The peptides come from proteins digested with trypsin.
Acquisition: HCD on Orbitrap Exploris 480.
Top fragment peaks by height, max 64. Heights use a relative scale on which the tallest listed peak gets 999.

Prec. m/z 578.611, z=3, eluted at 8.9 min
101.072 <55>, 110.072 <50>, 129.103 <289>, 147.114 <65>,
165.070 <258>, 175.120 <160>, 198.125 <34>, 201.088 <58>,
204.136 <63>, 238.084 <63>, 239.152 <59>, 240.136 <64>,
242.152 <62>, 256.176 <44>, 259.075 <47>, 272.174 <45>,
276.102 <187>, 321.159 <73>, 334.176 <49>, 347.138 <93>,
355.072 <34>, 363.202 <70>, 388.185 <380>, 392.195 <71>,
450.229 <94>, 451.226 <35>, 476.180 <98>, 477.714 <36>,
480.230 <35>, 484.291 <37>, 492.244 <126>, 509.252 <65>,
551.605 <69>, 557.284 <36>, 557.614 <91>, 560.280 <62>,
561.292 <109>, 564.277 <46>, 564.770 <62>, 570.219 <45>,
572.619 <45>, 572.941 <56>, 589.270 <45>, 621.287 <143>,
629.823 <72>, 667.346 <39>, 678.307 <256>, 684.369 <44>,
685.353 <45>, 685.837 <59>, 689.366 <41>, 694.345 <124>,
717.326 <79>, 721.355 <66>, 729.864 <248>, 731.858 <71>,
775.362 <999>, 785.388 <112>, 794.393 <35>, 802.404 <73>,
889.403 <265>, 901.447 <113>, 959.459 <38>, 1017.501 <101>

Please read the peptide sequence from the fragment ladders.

The uncharged mass of the precursor at m/z 578.611 (3+) is 1732.811 Da.

Here is the y series, read from the C-terminus and starting from water plus a proton (19.018):
y1 175.120: +156.102 = R
y3 363.202: +188.082 = a gap that may be S + T (this step gives no order)
y4 492.244: +129.042 = E
y5 621.287: +129.043 = E
y6 678.307: +57.020 = G
y7 775.362: +97.055 = P
y8 889.403: +114.041 = N
y9 1017.501: +128.098 = K
Remainder from the last y ion to MH+: 716.32 = an unassigned stretch

Take a proton (1.007) as the start and read the b series from the N-terminus:
b2 276.102: +275.095 = a gap that may be M(+15.99) + Q (this step gives no order)
b3 347.138: +71.036 = A
b4 476.180: +129.042 = E
b5 589.270: +113.090 = L/I
b6 717.326: +128.056 = Q
b8 959.459: +242.133 = a gap that may be E + L/I, or K + N (this step gives no order)

Reading, N- to C-terminus: [275.095 Da]AELQKNPGEE[188.082 Da]R (unresolved stretches are given as masses). I and L are not distinguished.

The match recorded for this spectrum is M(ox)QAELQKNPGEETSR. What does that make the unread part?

275.095 = M(ox)Q (calculated 275.094)
188.082 = TS (calculated 188.080)
Calculated mass 1732.805 Da; observed 1732.811 Da.

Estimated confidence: 99%
Annotation: 175.120 is y1, 363.202 is y3, 492.244 is y4, 621.287 is y5, 678.307 is y6, 775.362 is y7, 388.185 is y7++, 889.403 is y8, 1017.501 is y9, 509.252 is y9++, 629.823 is y11++, 694.345 is y12++, 729.864 is y13++, 276.102 is b2, 347.138 is b3, 476.180 is b4, 589.270 is b5, 717.326 is b6, 959.459 is b8, 480.230 is b8++, 564.277 is y10-H2O++, 564.770 is y10-NH3++, 685.837 is y12-NH3++, 721.355 is y13-NH3++, 785.388 is y14-NH3++, 259.075 is b2-NH3, 572.941 is precursor-NH3+++, 201.088 is AE internal, 242.152 is LQ internal, 484.291 is LQKN internal, 101.072 is Imm-Q